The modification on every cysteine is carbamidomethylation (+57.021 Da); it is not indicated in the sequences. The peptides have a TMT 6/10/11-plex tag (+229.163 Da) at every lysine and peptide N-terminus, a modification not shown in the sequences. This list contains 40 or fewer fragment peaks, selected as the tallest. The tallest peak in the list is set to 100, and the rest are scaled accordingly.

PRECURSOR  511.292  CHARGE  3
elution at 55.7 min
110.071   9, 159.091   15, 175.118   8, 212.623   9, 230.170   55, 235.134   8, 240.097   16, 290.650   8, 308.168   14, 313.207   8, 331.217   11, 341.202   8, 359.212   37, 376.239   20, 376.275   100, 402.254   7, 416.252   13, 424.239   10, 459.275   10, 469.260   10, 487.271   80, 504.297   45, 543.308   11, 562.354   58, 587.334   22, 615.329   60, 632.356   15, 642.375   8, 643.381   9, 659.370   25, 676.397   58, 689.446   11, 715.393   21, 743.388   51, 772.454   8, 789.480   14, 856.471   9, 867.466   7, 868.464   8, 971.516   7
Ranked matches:
1. EQQQLNWK, high
Intensity explained: 71%; Cleavages seen: 7 of 7; Measured neutral mass: 1530.854 Da; Residues whose order the peaks leave open: none
Fragment matches:
Imm-W 159.091
cleaved tag 230.170
a1 331.217
b1 359.212
y1 376.275
y5++ 459.275
b2-H2O 469.260
b2 487.271
y2 562.354
y7++ 587.334
b3 615.329
y3-NH3 659.370
y3 676.397
a4 715.393
b4 743.388
y4-NH3 772.454
y4 789.480
b5 856.471

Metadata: Species in the dataset: Homo sapiens and Bos taurus. Sample conditions: strain: MM.1S; material: cells. Protein cleavage by trypsin. Spectra were acquired by HCD fragmentation; the instrument was Orbitrap Fusion Lumos.